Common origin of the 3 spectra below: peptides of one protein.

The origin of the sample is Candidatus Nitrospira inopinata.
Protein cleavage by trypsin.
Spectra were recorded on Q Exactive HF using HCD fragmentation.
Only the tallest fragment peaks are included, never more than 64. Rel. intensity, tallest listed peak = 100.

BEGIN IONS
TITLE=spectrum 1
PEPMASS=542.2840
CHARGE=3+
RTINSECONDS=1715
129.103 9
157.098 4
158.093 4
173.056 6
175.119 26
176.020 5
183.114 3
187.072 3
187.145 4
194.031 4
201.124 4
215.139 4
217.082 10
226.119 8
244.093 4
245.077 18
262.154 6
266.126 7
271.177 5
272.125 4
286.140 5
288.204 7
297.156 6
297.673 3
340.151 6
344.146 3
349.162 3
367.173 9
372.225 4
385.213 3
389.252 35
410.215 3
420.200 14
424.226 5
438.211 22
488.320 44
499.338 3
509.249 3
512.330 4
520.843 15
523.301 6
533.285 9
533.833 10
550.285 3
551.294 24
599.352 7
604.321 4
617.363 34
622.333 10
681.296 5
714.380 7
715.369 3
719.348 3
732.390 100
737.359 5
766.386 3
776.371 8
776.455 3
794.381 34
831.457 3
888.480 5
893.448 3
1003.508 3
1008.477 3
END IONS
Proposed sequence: AGHTAIADGVDEVTLR
Est. probability: 99%
Annotated peaks: 175.119 (y1 +R) | 288.204 (y2 +L) | 389.252 (y3 +T) | 488.320 (y4 +V) | 617.363 (y5 +E) | 732.390 (y6 +D) | 831.457 (y7 +V) | 888.480 (y8 +G) | 1003.508 (y9 +D) | 266.126 (b3 +AGH) | 367.173 (b4 +T) | 438.211 (b5 +A) | 551.294 (b6 +I) | 622.333 (b7 +A) | 737.359 (b8 +D) | 794.381 (b9 +G) | 893.448 (b10 +V) | 1008.477 (b11 +D) | 158.093 (y1-17) | 271.177 (y2-17) | 372.225 (y3-17) | 599.352 (y5-18) | 714.380 (y6-18) | 715.369 (y6-17) | 349.162 (b4-18) | 420.200 (b5-18) | 533.285 (b6-18) | 604.321 (b7-18) | 719.348 (b8-18) | 776.371 (b9-18) | 410.215 (a5) | 523.301 (a6) | 766.386 (a9) | 129.103 (internal-GV-28) | 157.098 (internal-GV) | 173.056 (internal-DG) | 183.114 (internal-VT-18) | 187.072 (internal-AD) | 187.145 (internal-TL-28) | 201.124 (internal-VT) | 215.139 (internal-TL) | 217.082 (internal-DE-28) | 244.093 (internal-ADG) | 245.077 (internal-DE) | 272.125 (internal-DGV) | 344.146 (internal-VDE)

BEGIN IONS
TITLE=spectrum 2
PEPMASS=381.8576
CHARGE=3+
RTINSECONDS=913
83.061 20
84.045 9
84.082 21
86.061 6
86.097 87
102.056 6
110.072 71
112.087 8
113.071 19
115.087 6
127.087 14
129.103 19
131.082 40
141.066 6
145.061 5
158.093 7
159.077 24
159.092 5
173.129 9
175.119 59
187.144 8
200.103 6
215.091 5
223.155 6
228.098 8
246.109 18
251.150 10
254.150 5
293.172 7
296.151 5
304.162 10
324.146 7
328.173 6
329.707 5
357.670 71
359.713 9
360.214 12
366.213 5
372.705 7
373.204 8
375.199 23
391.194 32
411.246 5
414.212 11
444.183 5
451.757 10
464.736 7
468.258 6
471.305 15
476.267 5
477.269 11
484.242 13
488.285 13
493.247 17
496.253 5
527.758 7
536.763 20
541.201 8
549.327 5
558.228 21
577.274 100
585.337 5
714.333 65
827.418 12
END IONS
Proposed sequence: ASGTLHWSER
Est. probability: 99%
Annotated peaks: 175.119 (y1 +R) | 304.162 (y2 +E) | 391.194 (y3 +S) | 577.274 (y4 +W) | 714.333 (y5 +H) | 357.670 (y5^2) | 827.418 (y6 +L) | 414.212 (y6^2) | 464.736 (y7^2 +T) | 493.247 (y8^2 +G) | 536.763 (y9^2 +S) | 159.077 (b2 +AS) | 158.093 (y1-17) | 484.242 (y8-18^2) | 527.758 (y9-18^2) | 141.066 (b2-18) | 131.082 (a2) | 145.061 (internal-SG) | 223.155 (internal-LH-28) | 228.098 (internal-SGT-18) | 246.109 (internal-SGT) | 251.150 (internal-LH) | 296.151 (internal-HW-28) | 324.146 (internal-HW) | 84.045 (imm(E-18)) | 86.097 (imm(L/I)) | 102.056 (imm(E)) | 110.072 (imm(H)) | 112.087 (imm(R-17)) | 159.092 (imm(W))

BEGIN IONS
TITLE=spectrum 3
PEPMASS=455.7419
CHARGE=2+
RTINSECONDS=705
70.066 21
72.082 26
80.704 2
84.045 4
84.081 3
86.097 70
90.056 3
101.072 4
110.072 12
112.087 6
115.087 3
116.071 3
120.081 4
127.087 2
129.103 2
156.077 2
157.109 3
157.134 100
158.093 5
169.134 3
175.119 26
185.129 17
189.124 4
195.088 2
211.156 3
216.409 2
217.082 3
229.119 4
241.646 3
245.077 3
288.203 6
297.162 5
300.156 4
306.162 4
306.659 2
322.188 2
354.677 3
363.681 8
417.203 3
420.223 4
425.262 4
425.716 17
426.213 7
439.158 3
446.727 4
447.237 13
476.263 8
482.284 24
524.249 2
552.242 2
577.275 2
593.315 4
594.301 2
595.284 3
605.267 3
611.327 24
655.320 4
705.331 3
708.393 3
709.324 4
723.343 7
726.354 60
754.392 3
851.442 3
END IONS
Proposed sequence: AIDEGHLR
Est. probability: 99%
Annotated peaks: 175.119 (y1 +R) | 288.203 (y2 +L) | 425.262 (y3 +H) | 482.284 (y4 +G) | 241.646 (y4^2) | 611.327 (y5 +E) | 726.354 (y6 +D) | 363.681 (y6^2) | 420.223 (y7^2 +I) | 185.129 (b2 +AI) | 300.156 (b3 +D) | 157.109 (y1-18) | 158.093 (y1-17) | 593.315 (y5-18) | 594.301 (y5-17) | 297.162 (y5-18^2) | 709.324 (y6-17) | 354.677 (y6-18^2) | 605.267 (b6-18) | 157.134 (a2) | 195.088 (internal-GH) | 217.082 (internal-DE-28) | 229.119 (internal-ID) | 245.077 (internal-DE) | 439.158 (internal-DEGH) | 84.045 (imm(E-18)) | 86.097 (imm(L/I)) | 110.072 (imm(H)) | 112.087 (imm(R-17))

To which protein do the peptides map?
Amidohydrolase (NITINOP_2052, A0A0S4KUP1).

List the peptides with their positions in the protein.
AIDEGHLR (149-156), ASGTLHWSER (186-195), AGHTAIADGVDEVTLR (196-211).

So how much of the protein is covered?
34/453 residues (8%).